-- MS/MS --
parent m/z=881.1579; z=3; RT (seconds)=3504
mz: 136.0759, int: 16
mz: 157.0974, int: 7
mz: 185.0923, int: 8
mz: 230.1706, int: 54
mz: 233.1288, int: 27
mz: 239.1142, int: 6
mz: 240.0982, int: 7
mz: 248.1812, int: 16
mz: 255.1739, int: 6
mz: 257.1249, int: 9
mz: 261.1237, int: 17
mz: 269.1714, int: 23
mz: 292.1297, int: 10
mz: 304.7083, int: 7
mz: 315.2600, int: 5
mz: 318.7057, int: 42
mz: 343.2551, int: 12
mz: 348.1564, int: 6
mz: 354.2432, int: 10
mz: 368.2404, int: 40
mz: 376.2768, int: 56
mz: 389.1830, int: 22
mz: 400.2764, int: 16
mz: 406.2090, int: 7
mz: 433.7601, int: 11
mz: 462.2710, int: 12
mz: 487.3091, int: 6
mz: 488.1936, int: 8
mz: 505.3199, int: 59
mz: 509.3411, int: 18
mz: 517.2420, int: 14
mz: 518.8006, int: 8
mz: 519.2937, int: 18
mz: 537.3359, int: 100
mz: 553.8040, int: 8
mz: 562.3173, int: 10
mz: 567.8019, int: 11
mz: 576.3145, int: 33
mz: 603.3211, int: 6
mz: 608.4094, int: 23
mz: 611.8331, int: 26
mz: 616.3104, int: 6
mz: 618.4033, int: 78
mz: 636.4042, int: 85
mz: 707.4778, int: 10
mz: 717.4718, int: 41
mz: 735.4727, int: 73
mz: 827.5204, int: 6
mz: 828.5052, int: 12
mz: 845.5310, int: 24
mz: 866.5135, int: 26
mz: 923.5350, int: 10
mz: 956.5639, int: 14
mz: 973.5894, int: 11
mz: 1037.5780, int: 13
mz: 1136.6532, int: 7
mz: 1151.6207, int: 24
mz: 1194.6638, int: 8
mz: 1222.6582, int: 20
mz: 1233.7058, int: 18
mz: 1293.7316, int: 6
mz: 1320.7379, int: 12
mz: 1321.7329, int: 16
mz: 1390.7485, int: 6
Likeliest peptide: (tmt)-LGHVVMGNNAVSPYQQVIEK(tmt) (confidence 99%)
Chemical formula: C112[13C]8H195N29[15N]2O33S | Monoisotopic mass: 2640.4463 Da | Precursor mass error: +2.1 ppm | Intensity explained: 93% | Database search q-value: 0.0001 | Neutral mass: 2640.452 Da
Annotated peaks: [(537.34, "b3"), (636.40, "b4"), (618.40, "y3"), (735.47, "b5"), (505.32, "y2"), (376.28, "y1"), (230.17, "intact tag"), (318.71, "b4^2+"), (717.47, "y4"), (368.24, "b5^2+"), (576.31, "b9^2+"), (233.13, "internal PY-CO"), (611.83, "b10^2+"), (866.51, "b6"), (845.53, "y5"), (1151.62, "b9"), (608.41, "a4"), (269.17, "b3^2+"), (389.18, "internal PYQ"), (1222.66, "b10"), (509.34, "a3"), (1233.71, "y8"), (519.29, "b8^2+"), (261.12, "internal PY"), (136.08, "immonium Y"), (1321.73, "b11"), (400.28, "b2"), (517.24, "internal PYQQ"), (956.56, "y6-NH3"), (1037.58, "b8"), (1320.74, "y9"), (828.51, "y5-NH3"), (462.27, "b7^2+"), (343.26, "b1"), (973.59, "y6"), (433.76, "b6^2+"), (567.80, "b9-NH3^2+"), (923.54, "b7"), (292.13, "internal YQ"), (707.48, "a5"), (257.12, "internal QQ"), (185.09, "internal SP"), (1194.66, "a10"), (157.10, "internal SP-CO"), (1136.65, "y7"), (603.32, "b10-NH3^2+"), (616.31, "internal PYQQV"), (348.16, "internal SPY"), (827.52, "y5-H2O"), (487.31, "y2-H2O"), (1390.75, "b12-H2O"), (1293.73, "a11"), (315.26, "a1")]

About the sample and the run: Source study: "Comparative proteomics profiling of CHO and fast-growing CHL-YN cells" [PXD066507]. The origin of the sample is Cricetulus griseus. RIPA lysis, DTT/iodoacetamide, SP3 cleanup, on-bead trypsin digestion, TMT10plex labelling, pooling, basic reversed-phase fractionation into 24 fractions; nanoLC C18 90 min gradient, Orbitrap Fusion Lumos, data-dependent top-15 HCD MS2. Sample details: tmt channels: CHO-K1-IgG cells, CHL-YN-IgG cells, lung tissue (triplicates); fraction: 24. Proteins were subjected to digestion with trypsin. Precursors were fragmented using HCD; instrument: Orbitrap Fusion Lumos.